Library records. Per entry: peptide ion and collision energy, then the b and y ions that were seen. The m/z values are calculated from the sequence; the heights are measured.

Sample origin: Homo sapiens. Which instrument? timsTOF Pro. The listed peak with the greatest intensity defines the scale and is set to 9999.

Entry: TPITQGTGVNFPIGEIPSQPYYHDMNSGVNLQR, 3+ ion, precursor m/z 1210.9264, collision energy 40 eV
598.32 | 9999 (b6)
686.39 | 8549 (y6)
855.46 | 6957 (b9)
530.30 | 6884 (y4)
413.24 | 6811 (b4)
773.43 | 6450 (y7)
847.39 | 6157 (y14^2)
1003.46 | 6015 (y17^2)
756.39 | 5654 (b8)
1060.00 | 5000 (y18^2)
1153.04 | 4926 (y20^2)
541.30 | 4855 (b5)
969.50 | 4492 (b10)
1326.71 | 4421 (b13)
303.18 | 4204 (y2)
699.37 | 3696 (b7)
1133.54 | 3623 (y10)
1116.57 | 3405 (b11)
1331.64 | 3188 (y23^2)

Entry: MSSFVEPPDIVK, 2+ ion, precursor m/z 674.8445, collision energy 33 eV
668.40 | 9999 (y6)
797.44 | 3872 (y7)
306.11 | 1693 (b3)
571.34 | 1562 (y5)
474.29 | 1282 (y4)
453.18 | 945 (b4)
681.29 | 683 (b6)
552.25 | 589 (b5)
1043.58 | 580 (y9)
1103.51 | 468 (b10)
1130.61 | 421 (y10)
1217.64 | 224 (y11)
778.34 | 215 (b7)
896.51 | 215 (y8)

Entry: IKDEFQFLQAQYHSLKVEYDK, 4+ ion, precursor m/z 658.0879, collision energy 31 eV
705.36 | 9999 (y11^2)
908.45 | 9999 (b7)
559.80 | 8661 (y9^2)
861.45 | 7944 (y14^2)
740.88 | 6962 (y12^2)
804.90 | 6874 (y13^2)
511.27 | 5805 (b8^2)
1118.58 | 4821 (y9)
934.98 | 4643 (y15^2)
425.20 | 4106 (y3)
653.31 | 3571 (y5)
981.53 | 3215 (y8)
761.38 | 2768 (b6)
1021.54 | 804 (b8)

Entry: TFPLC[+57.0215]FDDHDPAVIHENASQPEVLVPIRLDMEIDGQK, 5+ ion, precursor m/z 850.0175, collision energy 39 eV
707.87 | 9999 (y12^2)
863.48 | 8349 (y15^2)
332.19 | 6069 (y3)
447.22 | 5434 (y4)
813.95 | 5146 (y14^2)
1119.59 | 4660 (y20^2)
249.12 | 4321 (b2)
976.53 | 4223 (y17^2)
757.41 | 3979 (y13^2)
935.41 | 3884 (y8)
1416.67 | 3640 (b25^2)
560.30 | 3252 (y5)
346.18 | 3154 (b3)
881.39 | 3108 (b7)
689.35 | 2961 (y6)
1176.61 | 2379 (y21^2)
619.29 | 2330 (b5)
1309.67 | 2136 (y23^2)
820.39 | 2087 (y7)
1414.74 | 1601 (y12)

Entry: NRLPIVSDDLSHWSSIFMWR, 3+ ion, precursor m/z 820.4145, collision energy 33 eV
562.31 | 9999 (b10^2)
625.30 | 9213 (y9^2)
693.44 | 9213 (b6)
674.35 | 9018 (b12^2)
639.31 | 8725 (y4)
895.50 | 7646 (b8)
594.37 | 7157 (b5)
839.42 | 6371 (y6)
926.46 | 5000 (y7)
1010.53 | 4606 (b9)
752.39 | 3530 (y5)
1123.61 | 2549 (b10)
1112.53 | 1765 (y8)

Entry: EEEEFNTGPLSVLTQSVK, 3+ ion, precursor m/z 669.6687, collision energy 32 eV
259.09 | 9999 (b2)
675.40 | 9731 (y6)
536.32 | 7787 (y10^2)
461.27 | 7698 (y4)
774.47 | 7519 (y7)
333.21 | 6636 (y3)
664.25 | 6374 (b5)
615.36 | 5485 (y12^2)
517.18 | 4514 (b4)
879.34 | 4248 (b7)
936.36 | 4159 (b8)
562.32 | 3983 (y5)
1071.64 | 3718 (y10)
861.50 | 3539 (y8)
778.29 | 2655 (b6)
564.83 | 1859 (y11^2)
974.59 | 1769 (y9)
1146.49 | 973 (b10)

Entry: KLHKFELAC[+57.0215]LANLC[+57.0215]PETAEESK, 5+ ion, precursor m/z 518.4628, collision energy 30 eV
392.23 | 9999 (b6^2)
492.23 | 9594 (y4)
484.29 | 8554 (b8^2)
525.72 | 6991 (y9^2)
674.81 | 6879 (y12^2)
656.37 | 5952 (b11^2)
448.77 | 5781 (b7^2)
507.34 | 5722 (b4)
282.14 | 5493 (y5^2)
563.27 | 4797 (y5)
620.85 | 4565 (b10^2)
1050.44 | 4162 (y9)
234.14 | 4104 (y2)
664.31 | 3642 (y6)
379.25 | 3410 (b3)
890.41 | 3237 (y8)
363.19 | 2773 (y3)
896.54 | 2717 (b7)
793.36 | 2544 (y7)
654.41 | 2485 (b5)
564.31 | 2081 (b9^2)
713.39 | 1676 (b12^2)
1127.60 | 1329 (b9)
967.57 | 636 (b8)

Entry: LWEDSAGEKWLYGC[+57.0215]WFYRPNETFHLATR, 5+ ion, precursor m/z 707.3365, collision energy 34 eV
300.17 | 9999 (b2)
919.46 | 8691 (y14^2)
1185.60 | 8232 (y10)
460.29 | 6923 (y4)
1109.52 | 6537 (y17^2)
744.42 | 5615 (y6)
1027.99 | 5385 (y16^2)
347.20 | 4460 (y3)
597.35 | 3000 (y5)
1088.55 | 3000 (y9)
299.18 | 2076 (y5^2)

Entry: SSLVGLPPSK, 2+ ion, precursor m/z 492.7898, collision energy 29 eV
598.36 | 9999 (y6)
428.25 | 9442 (y4)
697.42 | 5278 (y7)
331.20 | 5156 (y3)
288.16 | 3789 (b3)
541.33 | 3725 (y5)

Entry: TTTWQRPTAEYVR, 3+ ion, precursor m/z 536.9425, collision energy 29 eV
496.27 | 9999 (y8^2)
703.86 | 9843 (y11^2)
560.30 | 8080 (y9^2)
754.39 | 8031 (y12^2)
566.29 | 6684 (y4)
738.38 | 5180 (y6)
653.34 | 5131 (y10^2)
835.43 | 4714 (y7)
437.25 | 4560 (y3)
774.39 | 4196 (b6)
637.33 | 3056 (y5)
972.49 | 3056 (b8)

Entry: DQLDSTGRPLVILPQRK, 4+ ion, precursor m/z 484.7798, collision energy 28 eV
528.33 | 9999 (y4)
689.44 | 7665 (y12^2)
1083.54 | 7304 (b10)
732.95 | 4353 (y13^2)
754.49 | 4353 (y6)
303.21 | 4196 (y2)
790.47 | 3886 (y14^2)
357.18 | 3315 (b3)
873.41 | 3005 (b8)
542.28 | 2383 (b10^2)
641.41 | 2383 (y5)
853.56 | 1865 (y7)

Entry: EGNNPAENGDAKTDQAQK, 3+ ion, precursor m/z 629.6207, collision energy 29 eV
736.85 | 9999 (y14^2)
688.33 | 9755 (y13^2)
531.26 | 7758 (y10^2)
652.81 | 7333 (y12^2)
588.29 | 4848 (y11^2)
879.41 | 4787 (y17^2)
690.34 | 4545 (y6)
445.24 | 4362 (y8^2)
707.30 | 4362 (b14^2)
793.87 | 4121 (y15^2)
415.16 | 3757 (b4)
346.21 | 3576 (y3)
1061.52 | 3274 (y10)
1175.57 | 3152 (y11)
583.25 | 2849 (b6)

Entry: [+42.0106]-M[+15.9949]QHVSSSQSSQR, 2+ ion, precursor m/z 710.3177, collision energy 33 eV
866.40 | 9999 (y8)
554.24 | 8451 (b4)
965.46 | 5546 (y9)
455.17 | 4091 (b3)
779.36 | 3864 (y7)
641.27 | 3635 (b5)
692.33 | 3454 (y6)
605.30 | 2409 (y5)
477.24 | 1864 (y4)
1102.52 | 500 (y10)

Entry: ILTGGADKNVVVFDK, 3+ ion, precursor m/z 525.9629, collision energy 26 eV
409.21 | 9999 (y3)
567.81 | 9418 (y10^2)
607.34 | 8983 (y5)
675.36 | 6738 (y13^2)
628.33 | 6376 (b7)
624.83 | 6088 (y12^2)
227.18 | 5580 (b2)
948.55 | 5434 (y8)
262.14 | 5361 (y2)
731.90 | 4274 (y14^2)
820.46 | 4274 (y7)
508.28 | 3623 (y4)
715.39 | 3044 (b14^2)
706.41 | 1522 (y6)